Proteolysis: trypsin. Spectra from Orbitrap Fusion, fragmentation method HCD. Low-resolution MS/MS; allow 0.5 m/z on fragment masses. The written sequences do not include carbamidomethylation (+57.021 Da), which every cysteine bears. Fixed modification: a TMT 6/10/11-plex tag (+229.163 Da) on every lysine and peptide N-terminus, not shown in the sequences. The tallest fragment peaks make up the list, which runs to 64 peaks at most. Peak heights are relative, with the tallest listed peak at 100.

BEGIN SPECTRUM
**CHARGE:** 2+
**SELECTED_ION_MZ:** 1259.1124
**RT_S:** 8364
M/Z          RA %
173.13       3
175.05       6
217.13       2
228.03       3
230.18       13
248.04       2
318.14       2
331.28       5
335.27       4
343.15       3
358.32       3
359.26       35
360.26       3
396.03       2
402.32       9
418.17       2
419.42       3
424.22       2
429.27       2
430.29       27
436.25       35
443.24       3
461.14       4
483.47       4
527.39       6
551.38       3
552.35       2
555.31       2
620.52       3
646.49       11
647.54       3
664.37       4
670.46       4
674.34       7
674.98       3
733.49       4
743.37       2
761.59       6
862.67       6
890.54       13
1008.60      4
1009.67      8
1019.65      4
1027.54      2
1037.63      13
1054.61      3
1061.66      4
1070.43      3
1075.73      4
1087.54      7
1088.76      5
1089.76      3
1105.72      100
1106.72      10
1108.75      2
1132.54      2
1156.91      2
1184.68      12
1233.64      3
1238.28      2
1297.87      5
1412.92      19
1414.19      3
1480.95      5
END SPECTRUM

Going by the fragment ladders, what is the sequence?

For the precursor at m/z 1259.1124 in charge state 2+, the neutral mass is 2516.210 Da.

y ladder from the C-terminus, baseline water + proton = 19.018:
y1 175.05: +156.03 = R
y2 335.27: +160.22 = C(+57.02)
y3 436.25: +100.98 = T
y4 551.38: +115.13 = D
y5 664.37: +112.99 = L/I
y(n) 1008.60: +344.23 = a gap of unknown composition
y(n) 1105.72: +97.12 = P
y(n) 1480.95: +375.23 = a gap of unknown composition
How far from the last y ion to MH+? 1036.27 = a gap of unknown composition

The b series is read from the N-terminus and starts from a proton (1.007):
b1 359.26: +358.25 = E with the terminal +229.16
b2 430.29: +71.03 = A
b3 527.39: +97.10 = P
b4 674.34: +146.95 = F
b5 761.59: +87.25 = S
b6 890.54: +128.95 = E
b7 1037.63: +147.09 = F
b8 1184.68: +147.05 = F
b9 1297.87: +113.19 = L/I
b10 1412.92: +115.05 = D

These steps get as far as EAPFSEFFLDP(344.23 Da)LDTCR, leaving the gaps open. L is written for L/I.

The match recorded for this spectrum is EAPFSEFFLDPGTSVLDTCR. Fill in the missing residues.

The gap of 344.23 is GTSV, calculated 344.170.
The whole peptide comes to 2516.210 Da, against 2516.210 measured.

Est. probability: 0.99
Matched peaks: 1105.72 -> y10 | 436.25 -> y3 | 359.26 -> b1 | 430.29 -> b2 | 1412.92 -> b10 | 1037.63 -> b7 | 890.54 -> b6 | 1184.68 -> b8 | 646.49 -> a4 | 1106.72 -> y10 13C | 402.32 -> a2 | 1009.67 -> a7 | 674.34 -> b4 | 1087.54 -> y10-H2O | 527.39 -> b3 | 761.59 -> b5 | 862.67 -> a6 | 175.05 -> y1 | 331.28 -> a1 | 1297.87 -> b9 | 1480.95 -> y13 | 1008.60 -> y9 | 733.49 -> a5 | 335.27 -> y2 | 1019.65 -> b7-H2O | 664.37 -> y5 | 551.38 -> y4 | 360.26 -> b1 13C | 743.37 -> b5-H2O | 318.14 -> y2-NH3